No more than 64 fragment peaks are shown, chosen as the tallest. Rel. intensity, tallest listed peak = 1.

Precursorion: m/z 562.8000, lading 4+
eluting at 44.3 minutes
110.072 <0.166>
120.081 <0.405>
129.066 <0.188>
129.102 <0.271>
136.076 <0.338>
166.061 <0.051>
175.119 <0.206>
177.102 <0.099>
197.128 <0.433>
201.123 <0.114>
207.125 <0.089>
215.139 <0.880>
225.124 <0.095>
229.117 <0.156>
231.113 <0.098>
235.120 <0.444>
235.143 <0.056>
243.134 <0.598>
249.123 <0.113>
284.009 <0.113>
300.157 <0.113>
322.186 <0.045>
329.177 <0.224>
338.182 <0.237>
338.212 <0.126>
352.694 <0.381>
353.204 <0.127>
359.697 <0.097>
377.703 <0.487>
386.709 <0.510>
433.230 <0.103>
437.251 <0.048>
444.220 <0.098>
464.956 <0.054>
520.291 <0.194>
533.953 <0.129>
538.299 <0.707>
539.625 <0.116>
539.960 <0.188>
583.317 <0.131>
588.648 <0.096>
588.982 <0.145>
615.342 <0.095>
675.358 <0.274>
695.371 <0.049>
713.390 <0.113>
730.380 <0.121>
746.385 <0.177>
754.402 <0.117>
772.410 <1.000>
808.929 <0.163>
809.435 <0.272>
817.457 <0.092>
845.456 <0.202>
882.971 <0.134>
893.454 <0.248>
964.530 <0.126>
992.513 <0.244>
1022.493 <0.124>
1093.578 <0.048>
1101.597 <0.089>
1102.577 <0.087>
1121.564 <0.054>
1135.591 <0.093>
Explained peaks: 175.119 = y(1), 338.182 = y(2), 437.251 = y(3), 538.299 = y(4), 675.358 = y(5), 772.410 = y(6), 386.709 = y(6)^2, 808.929 = y(13)^2, 539.625 = y(13)^3, 588.648 = y(14)^3, 243.134 = b(2), 520.291 = y(4)-H2O, 329.177 = y(5)-H2O^2, 754.402 = y(6)-H2O, 377.703 = y(6)-H2O^2, 225.124 = b(2)-H2O, 338.212 = b(3)-H2O, 730.380 = b(12)-NH3^2, 215.139 = a(2), 197.128 = int VP, 201.123 = int TV, 207.125 = int PH-CO, 229.117 = int EV, 235.120 = int PH, 583.317 = int PTREV, 746.385 = int PTREVY, 110.072 = Imm-H, 120.081 = Imm-F, 136.076 = Imm-Y, 539.960 = y(13)^3 isotope, 588.982 = y(14)^3 isotope, 809.435 = y(13)^2 isotope
Top hit: EILEFPTREVYVPHTVYR
How sure: 0.99
Modifications: none | Molecular formula: C105H158N26O29 | Intensity explained: 70% | Protein: Dedicator of cytokinesis protein 8 (DOCK8, Q8NF50) | Location: 543-560 | Species: Homo sapiens | Residues whose order the peaks leave open: E1-I2, L3-E4, P6-V12

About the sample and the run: The sample was sourced from Homo sapiens. Protein cleavage by trypsin. The fragmentation method was HCD.